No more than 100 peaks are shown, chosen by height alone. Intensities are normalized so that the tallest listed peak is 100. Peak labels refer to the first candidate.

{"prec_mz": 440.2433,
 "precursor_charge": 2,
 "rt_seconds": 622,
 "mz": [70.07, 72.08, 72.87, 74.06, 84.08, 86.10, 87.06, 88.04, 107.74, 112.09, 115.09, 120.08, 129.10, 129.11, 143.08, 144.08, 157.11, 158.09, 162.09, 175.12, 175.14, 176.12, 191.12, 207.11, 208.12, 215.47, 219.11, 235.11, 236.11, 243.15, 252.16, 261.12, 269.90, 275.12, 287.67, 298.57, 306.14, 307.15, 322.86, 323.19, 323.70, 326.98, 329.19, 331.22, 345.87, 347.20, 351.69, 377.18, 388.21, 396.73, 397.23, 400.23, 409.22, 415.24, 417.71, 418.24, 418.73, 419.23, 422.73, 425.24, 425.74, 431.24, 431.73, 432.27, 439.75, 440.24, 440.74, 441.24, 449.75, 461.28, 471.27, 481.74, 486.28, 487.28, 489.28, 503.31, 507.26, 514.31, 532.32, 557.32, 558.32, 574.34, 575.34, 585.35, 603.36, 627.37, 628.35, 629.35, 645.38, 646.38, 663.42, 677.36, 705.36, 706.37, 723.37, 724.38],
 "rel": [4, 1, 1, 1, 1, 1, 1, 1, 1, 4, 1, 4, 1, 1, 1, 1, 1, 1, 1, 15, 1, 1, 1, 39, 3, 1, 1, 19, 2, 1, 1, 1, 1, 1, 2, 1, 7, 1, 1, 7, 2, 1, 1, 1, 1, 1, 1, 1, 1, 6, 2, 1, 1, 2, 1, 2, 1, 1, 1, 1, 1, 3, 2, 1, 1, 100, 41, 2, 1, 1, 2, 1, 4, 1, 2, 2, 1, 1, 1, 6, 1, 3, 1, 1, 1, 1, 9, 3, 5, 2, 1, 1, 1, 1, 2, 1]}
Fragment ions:
mz,ion
175.12,y1 +R
331.22,y2 +R
432.27,y3 +T
503.31,y4 +A
252.16,y4^2
574.34,y5 +A
287.67,y5^2
645.38,y6 +A
323.19,y6^2
396.73,y7^2 +F
235.11,b2 +SF
306.14,b3 +A
377.18,b4 +A
705.36,b7 +ATR
157.11,y1-18
158.09,y1-17
415.24,y3-17
486.28,y4-17
243.15,y4-18^2
557.32,y5-17
627.37,y6-18
628.35,y6-17
388.21,y7-17^2
207.11,a2
431.24,precursor-18^2
431.73,precursor-17^2
440.24,precursor^2
115.09,internal AA-28
143.08,internal AA
191.12,internal FA-28
219.11,internal FA
329.19,internal ATR
400.23,internal AATR
74.06,T immonium
112.09,R-17 immonium
120.08,F immonium
129.11,R immonium
176.12,y1 isotope
208.12,a2 isotope
236.11,b2 isotope
307.15,b3 isotope
323.70,y6^2 isotope
397.23,y7^2 isotope
440.74,precursor^2 isotope
441.24,precursor^2 2nd isotope
487.28,y4-17 isotope
558.32,y5-17 isotope
629.35,y6-17 isotope
646.38,y6 isotope
706.37,b7 isotope
Best hit: SFAAATRR, firm, 99%
Modified residues: none; Chemical formula: C37H62N14O11; Theoretical neutral mass: 878.4722 Da; Error: -0.2 ppm; Cleavages seen: 7 of 7; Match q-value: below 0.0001; Source protein: Neutral metalloproteinase (FRAAL4610, Q0RGY3); Location: 336-343; Taxon: Frankia alni; Order taken from the database: none

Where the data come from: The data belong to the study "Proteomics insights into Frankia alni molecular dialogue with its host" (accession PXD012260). Sample species: Frankia alni ACN14a. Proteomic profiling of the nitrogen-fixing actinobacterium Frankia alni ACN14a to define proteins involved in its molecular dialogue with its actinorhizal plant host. Conditions of this sample: strain: ACN14a. The peptides come from proteins digested with trypsin. MS instrument: Q Exactive.